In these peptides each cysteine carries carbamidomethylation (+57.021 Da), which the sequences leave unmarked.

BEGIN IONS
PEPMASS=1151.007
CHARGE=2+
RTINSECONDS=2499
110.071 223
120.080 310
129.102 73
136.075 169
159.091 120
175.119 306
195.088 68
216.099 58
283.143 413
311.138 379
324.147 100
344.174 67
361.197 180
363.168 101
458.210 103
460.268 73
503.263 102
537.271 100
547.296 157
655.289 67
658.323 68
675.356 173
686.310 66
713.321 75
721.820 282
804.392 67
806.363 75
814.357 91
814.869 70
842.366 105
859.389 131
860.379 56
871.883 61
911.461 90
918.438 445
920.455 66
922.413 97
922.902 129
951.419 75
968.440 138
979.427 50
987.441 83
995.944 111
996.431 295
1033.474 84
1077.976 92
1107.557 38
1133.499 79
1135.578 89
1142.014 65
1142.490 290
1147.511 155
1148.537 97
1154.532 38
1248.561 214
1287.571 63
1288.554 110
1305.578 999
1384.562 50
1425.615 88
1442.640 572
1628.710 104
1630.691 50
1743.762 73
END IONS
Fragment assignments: y11 1305.578; y12 1442.640; y7 918.438; a2 283.143; b2 311.138; Imm-F 120.080; y1 175.119; b7 996.431; prec-NH3++ 1142.490; y12++ 721.820; Imm-H 110.071; y10 1248.561; y2 361.197; y5 675.356; Imm-Y 136.075; y4 547.296; y9 1147.511; a7 968.440; b6 859.389; Imm-W 159.091; y16++ 995.944; y11-NH3 1288.554; y13 1628.710; b3 458.210; int. FTN 363.168; int. WH 324.147; y15++ 922.413; y12-NH3 1425.615; y8 1033.474; y16-NH3++ 987.441; y12-NH3++ 713.321; y3 460.268; y13++ 814.869; int. HG 195.088; y5-NH3 658.323; b5-H2O 655.289; y2-NH3 344.174; y6 804.392; prec-H2O++ 1142.014; y11-H2O 1287.571; y14++ 871.883; int. TN 216.099
Interpretation: FYFTNWHGTNDNEQSVWR
Reliability: high
Modified residues: none | Formula: C105H137N29O31 | Calculated mass: 2300.0035 Da | Intensity explained: 82% | Cleavages seen: 16 of 17 | Organism: Homo sapiens | Precursor neutral mass: 2299.999 Da

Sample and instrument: This one is from Homo sapiens. Recorded for this sample: run type: fraction series; strain: HCCLM3; material: cells; health: hepatocellular carcinoma; method: Q Exactive, data-dependent LC-MS/MS. MS2 fragmentation method: HCD.